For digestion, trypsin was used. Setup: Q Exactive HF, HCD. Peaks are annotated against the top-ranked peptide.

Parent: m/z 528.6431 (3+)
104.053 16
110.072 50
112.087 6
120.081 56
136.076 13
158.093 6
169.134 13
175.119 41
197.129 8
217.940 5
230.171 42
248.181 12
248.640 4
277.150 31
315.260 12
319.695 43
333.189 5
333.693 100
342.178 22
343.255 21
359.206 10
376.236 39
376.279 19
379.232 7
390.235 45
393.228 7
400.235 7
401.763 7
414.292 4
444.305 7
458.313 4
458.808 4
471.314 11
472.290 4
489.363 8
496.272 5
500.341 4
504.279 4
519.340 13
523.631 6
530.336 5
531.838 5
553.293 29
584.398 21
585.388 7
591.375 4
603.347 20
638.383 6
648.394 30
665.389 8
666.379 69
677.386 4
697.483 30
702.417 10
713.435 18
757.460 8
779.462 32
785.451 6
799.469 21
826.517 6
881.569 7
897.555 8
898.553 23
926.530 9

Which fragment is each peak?
175.119	y1
504.279	y4
603.347	y5
702.417	y6
799.469	y7
400.235	y7++
343.255	b1
444.305	b2
591.375	b3
648.394	b4
785.451	b5
393.228	b5++
158.093	y1-NH3
315.260	a1
757.460	a5
110.072	immonium H
112.087	immonium R-NH3
120.081	immonium F
230.171	cleaved tag

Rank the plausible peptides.
1) (tmt)-ITFGHPVVESLR (prob. 0.99)

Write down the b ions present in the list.
b1, b2, b3, b4 and b5.